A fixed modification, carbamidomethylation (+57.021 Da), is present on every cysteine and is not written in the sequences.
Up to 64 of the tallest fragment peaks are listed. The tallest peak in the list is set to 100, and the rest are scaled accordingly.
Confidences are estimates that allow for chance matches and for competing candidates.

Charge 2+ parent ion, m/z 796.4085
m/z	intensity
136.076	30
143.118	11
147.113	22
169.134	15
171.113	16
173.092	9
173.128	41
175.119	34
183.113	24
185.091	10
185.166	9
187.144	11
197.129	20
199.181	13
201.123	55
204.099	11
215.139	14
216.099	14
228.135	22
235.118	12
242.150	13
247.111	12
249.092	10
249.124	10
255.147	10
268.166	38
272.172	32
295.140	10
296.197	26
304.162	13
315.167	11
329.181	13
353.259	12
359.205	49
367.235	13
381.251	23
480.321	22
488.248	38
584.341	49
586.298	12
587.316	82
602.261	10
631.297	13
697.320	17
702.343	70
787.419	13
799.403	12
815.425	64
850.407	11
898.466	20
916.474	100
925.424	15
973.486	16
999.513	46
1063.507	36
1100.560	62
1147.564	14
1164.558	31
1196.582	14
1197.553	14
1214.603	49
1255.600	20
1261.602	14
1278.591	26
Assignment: ISLNTM(+15.99)TLN(+0.98)VESPR [almost certain]
Mods: oxidation on M6 and deamidation on N9
Chemical formula: C66H114N18O25S
Mass error: +6.4 ppm
Cleavages seen: 12 of 13
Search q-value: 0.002
Observed mass: 1590.802 Da
Residues the ladder does not order: I1-S2
Fragment assignments:
- 173.128: a2
- 175.119: y1
- 183.113: b2-H2O
- 185.091: int(SP)
- 187.144: int(TL-CO)
- 197.129: int(TL-H2O)
- 201.123: b2
- 215.139: int(TL)
- 216.099: int(NT)
- 228.135: int(LN)
- 249.092: int(TM(+15.99))
- 255.147: y2-NH3
- 272.172: y2
- 296.197: b3-H2O
- 315.167: int(SLN)
- 329.181: int(LNT)
- 359.205: y3
- 488.248: y4
- 587.316: y5
- 631.297: y11-NH3++
- 702.343: y6
- 815.425: y7
- 898.466: y8-H2O
- 916.474: y8
- 999.513: y9-CH4SO
- 1063.507: y9
- 1100.560: y10-CH4SO
- 1164.558: y10
- 1214.603: y11-CH4SO
- 1278.591: y11

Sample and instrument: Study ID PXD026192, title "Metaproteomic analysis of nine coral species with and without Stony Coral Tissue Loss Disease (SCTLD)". For digestion, trypsin was used. Measured on Orbitrap Fusion Lumos.